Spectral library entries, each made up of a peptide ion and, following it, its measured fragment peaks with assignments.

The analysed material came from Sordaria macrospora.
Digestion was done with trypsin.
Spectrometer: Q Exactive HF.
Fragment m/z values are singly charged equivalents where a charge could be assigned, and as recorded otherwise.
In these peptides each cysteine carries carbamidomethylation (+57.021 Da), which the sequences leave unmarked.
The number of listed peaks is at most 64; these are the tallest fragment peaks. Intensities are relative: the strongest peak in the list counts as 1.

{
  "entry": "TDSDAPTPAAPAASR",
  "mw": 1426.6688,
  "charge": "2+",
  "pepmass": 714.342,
  "mzs": [110.0719, 129.1025, 136.0755, 141.1026, 169.0976, 171.0773, 171.1132, 175.1196, 181.0975, 187.0715, 189.0876, 199.1081, 201.1240, 203.0667, 217.0823, 240.1345, 243.0983, 262.1508, 270.1082, 270.1451, 274.1040, 286.1033, 298.1399, 300.0833, 304.1130, 312.1786, 316.1500, 318.0923, 357.1405, 383.1193, 389.1304, 401.1291, 419.1414, 427.1468, 444.1725, 445.1581, 454.1546, 462.1833, 472.1671, 484.2505, 490.1781, 501.2789, 566.0824, 572.3165, 590.2908, 642.7591, 643.3570, 689.3631, 705.3342, 723.3738, 740.4064, 823.4385, 841.4550, 851.4235, 894.4707, 896.4500, 920.4943, 921.4853, 938.5074, 940.4984, 1005.4636, 1009.5396, 1124.5619, 1211.5981],
  "intensities": [0.03, 0.05, 0.02, 0.02, 0.05, 0.03, 0.05, 0.08, 0.02, 0.02, 0.04, 0.09, 0.03, 0.06, 0.15, 0.04, 0.02, 0.03, 0.03, 0.02, 0.05, 0.03, 0.03, 0.03, 0.04, 0.02, 0.02, 0.03, 0.02, 0.02, 0.03, 0.09, 0.09, 0.02, 0.02, 0.03, 0.03, 0.03, 0.08, 0.02, 0.09, 0.22, 0.02, 0.09, 0.04, 0.02, 0.04, 0.04, 0.02, 0.02, 0.81, 0.03, 0.09, 0.03, 0.02, 0.02, 0.07, 0.03, 1.00, 0.02, 0.02, 0.08, 0.02, 0.02],
  "annotation": ["", "", "", "int(AP-CO)", "int(AP)", "", "int(PT-CO)", "y1", "int(PT-H2O)", "int(DA)", "a2", "int(PT)", "", "int(DS)", "b2", "int(PAA)", "", "y2", "", "int(APT)", "int(SDA)", "b3-H2O", "", "int(DSD-H2O)", "b3", "", "", "int(DSD)", "", "", "int(DSDA)", "b4-H2O", "b4", "", "", "", "", "a5", "b5-H2O", "y5-NH3", "b5", "y5", "", "y6", "", "", "y7", "", "p-H2O²⁺", "y8-NH3", "y8", "y9-H2O", "y9", "", "", "", "y10-H2O", "y10-NH3", "y10", "", "", "y11", "y12", "y13"]
}
Conf.: confident

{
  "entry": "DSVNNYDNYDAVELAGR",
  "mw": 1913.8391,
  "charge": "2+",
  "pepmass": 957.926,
  "mzs": [136.0761, 158.0929, 175.0719, 175.1193, 184.0720, 185.0562, 203.0667, 212.0669, 214.1191, 229.0940, 232.1408, 250.1186, 255.0616, 256.1293, 278.1142, 284.1245, 301.1514, 302.1345, 303.1779, 311.1357, 328.1620, 353.1458, 375.1299, 392.1565, 393.1398, 398.1665, 415.1929, 416.1787, 416.2623, 468.1748, 478.1587, 485.2000, 490.1559, 495.1834, 496.1694, 507.1793, 513.1949, 527.2968, 530.2209, 545.3053, 631.2371, 644.3752, 648.2645, 659.2336, 676.2607, 693.2842, 715.4114, 830.4388, 927.0357, 993.5030, 1090.5077, 1107.5450, 1205.5463, 1222.5707, 1284.6044, 1367.6226, 1385.6362, 1481.6581, 1483.6432, 1499.6759, 1596.7013, 1613.7180, 1624.6732, 1916.0033],
  "intensities": [0.05, 0.03, 0.05, 0.10, 0.04, 0.04, 0.10, 0.05, 0.08, 0.14, 0.29, 0.03, 0.03, 0.06, 0.03, 0.26, 0.03, 0.06, 0.36, 0.04, 0.04, 0.03, 0.03, 0.05, 0.03, 0.03, 0.03, 0.05, 0.37, 0.04, 0.03, 0.08, 0.05, 0.03, 0.06, 0.06, 0.15, 0.03, 0.06, 0.54, 0.06, 0.22, 0.10, 0.05, 0.10, 0.08, 0.48, 0.55, 0.03, 0.37, 0.05, 0.52, 0.09, 1.00, 0.03, 0.04, 0.50, 0.04, 0.03, 0.30, 0.08, 0.19, 0.04, 0.30],
  "annotation": ["Imm-Y", "y1-NH3", "a2", "y1", "", "b2-H2O", "b2", "", "int(VN)", "int(NN)", "y2", "int(NY-CO)", "", "", "int(NY)", "b3-H2O", "int(SVN)", "b3", "y3", "", "int(VNN)", "", "", "int(NNY)", "int(NYD)", "b4-H2O", "int(SVNN)", "b4", "y4", "", "", "", "", "", "", "", "b5-NH3", "y5-H2O", "b5", "y5", "", "y6", "", "", "b6-NH3", "b6", "y7", "y8", "", "y9", "", "y10", "y11-NH3", "y11", "", "y12-H2O", "y12", "y13-H2O", "", "y13", "y14-NH3", "y14", "", ""]
}
Conf.: confident

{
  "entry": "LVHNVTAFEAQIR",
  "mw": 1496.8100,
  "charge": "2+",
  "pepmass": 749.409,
  "mzs": [175.1204, 185.1650, 199.1080, 248.1605, 252.1099, 290.0799, 296.1055, 324.1017, 327.2042, 332.2082, 333.1689, 345.2137, 350.2192, 351.1768, 355.1605, 411.1343, 413.2500, 421.6973, 441.2461, 442.2330, 459.2569, 464.2614, 487.3007, 514.7391, 529.2096, 563.3323, 572.3423, 573.2714, 616.3478, 634.8289, 635.3185, 702.3262, 703.3879, 740.3887, 740.9002, 759.3425, 763.4195, 814.3877, 818.4075, 834.4491, 842.3837, 860.3956, 875.4304, 913.4565, 931.4588, 935.4973, 941.4644, 942.4479, 959.4640, 961.4544, 962.4627, 1028.4700, 1034.5649, 1119.4952, 1125.5236, 1148.6078, 1159.5710, 1254.6826, 1285.5684, 1285.6683, 1287.5532, 1394.7047, 1437.7545, 1497.8268],
  "intensities": [0.06, 0.06, 0.05, 0.09, 0.23, 0.06, 0.19, 0.05, 0.05, 0.09, 0.06, 0.65, 0.37, 0.10, 0.05, 0.06, 0.11, 0.06, 0.05, 0.09, 0.27, 0.21, 0.11, 0.05, 0.05, 0.15, 0.09, 0.07, 0.06, 0.09, 0.05, 0.08, 0.11, 0.07, 0.07, 0.09, 0.17, 0.09, 0.12, 0.24, 0.29, 0.39, 0.41, 0.12, 0.05, 0.84, 0.08, 0.05, 0.39, 0.05, 0.70, 0.14, 0.45, 0.17, 0.41, 0.72, 0.05, 0.13, 0.20, 1.00, 0.05, 0.12, 0.06, 0.47],
  "annotation": ["y1", "a2", "", "", "", "", "", "", "", "b3-H2O", "", "", "b3", "int(VHN)", "", "", "", "", "", "int(EAQI)", "", "b4", "y4", "", "", "b5", "", "", "y5", "y11-NH3²⁺", "", "", "", "", "p-NH3²⁺", "", "y6", "", "", "y7", "", "", "", "", "", "y8", "", "", "", "", "", "", "y9", "", "", "y10", "", "", "", "y11", "", "", "", "p"]
}
Conf.: confident